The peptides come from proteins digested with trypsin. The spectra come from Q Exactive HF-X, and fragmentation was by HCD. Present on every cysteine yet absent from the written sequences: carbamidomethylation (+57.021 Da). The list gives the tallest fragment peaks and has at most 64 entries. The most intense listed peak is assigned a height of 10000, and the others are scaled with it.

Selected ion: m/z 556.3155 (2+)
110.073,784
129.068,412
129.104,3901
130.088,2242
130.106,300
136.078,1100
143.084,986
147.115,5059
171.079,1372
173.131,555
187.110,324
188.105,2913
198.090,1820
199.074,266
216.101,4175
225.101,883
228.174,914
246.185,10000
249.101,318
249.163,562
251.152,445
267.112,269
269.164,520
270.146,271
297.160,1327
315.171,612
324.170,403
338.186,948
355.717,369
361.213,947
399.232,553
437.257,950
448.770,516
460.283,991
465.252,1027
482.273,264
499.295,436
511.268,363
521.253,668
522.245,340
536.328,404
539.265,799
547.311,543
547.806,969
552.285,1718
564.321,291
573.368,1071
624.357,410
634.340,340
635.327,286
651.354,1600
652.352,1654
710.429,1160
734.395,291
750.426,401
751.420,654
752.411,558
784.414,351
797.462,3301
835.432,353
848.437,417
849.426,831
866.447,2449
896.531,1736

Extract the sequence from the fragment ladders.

A precursor at m/z 556.3155 with charge 2+ means a neutral mass of 1110.616 Da.

We read the y series from the C-terminus, starting from water plus a proton (19.018):
y1 147.115: +128.097 = K
y2 246.185: +99.070 = V
y3 361.213: +115.028 = D
y4 460.283: +99.070 = V
y5 573.368: +113.085 = L/I
y6 710.429: +137.061 = H
y7 797.462: +87.033 = S
y8 896.531: +99.069 = V
Delta mass, final y ion to intact peptide (MH+): 215.09 = a gap that may be N + T, or Q + S (this step gives no order)

The b ions, taken from the N-terminus, build up from a proton (1.007):
b2 216.101: +215.094 = a gap that may be N + T, or Q + S (this step gives no order)
b3 315.171: +99.070 = V
b5 539.265: +224.094 = a gap that may be H + S (this step gives no order)
b6 652.352: +113.087 = L/I
b7 751.420: +99.068 = V
b8 866.447: +115.027 = D
From the last b ion to the whole peptide (MH+, less water): 227.17 = a gap that may be K + V (this step gives no order)

Combined: [215.094]VSHLVDVK. These steps give only the mass of each gap. L is written for L/I.

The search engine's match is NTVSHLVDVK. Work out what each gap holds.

215.094: NT, 215.091 by calculation
Calculated mass 1110.603 Da; observed 1110.616 Da.

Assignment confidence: 0.99
Identified fragments: [(110.07, "imm(H)"), (129.10, "y1-H2O"), (130.09, "y1-NH3"), (130.11, "y1-H2O+i"), (147.12, "y1"), (187.11, "int(VS)"), (188.11, "a2"), (198.09, "b2-H2O"), (199.07, "b2-NH3"), (216.10, "b2"), (225.10, "int(SH)"), (228.17, "y2-H2O"), (246.19, "y2"), (251.15, "int(HL)"), (297.16, "b3-H2O"), (315.17, "b3"), (324.17, "int(VSH)"), (338.19, "int(SHL)"), (355.72, "y6^2"), (361.21, "y3"), (399.23, "y7^2"), (437.26, "int(VSHL)"), (448.77, "y8^2"), (460.28, "y4"), (465.25, "int(HLVD)"), (499.30, "y9^2"), (511.27, "a5"), (521.25, "b5-H2O"), (539.27, "b5"), (547.31, "parent-H2O^2"), (547.81, "parent-NH3^2"), (573.37, "y5"), (624.36, "a6"), (634.34, "b6-H2O"), (635.33, "b6-NH3"), (652.35, "b6"), (710.43, "y6"), (734.40, "b7-NH3"), (751.42, "b7"), (797.46, "y7"), (848.44, "b8-H2O"), (849.43, "b8-NH3"), (866.45, "b8"), (896.53, "y8")]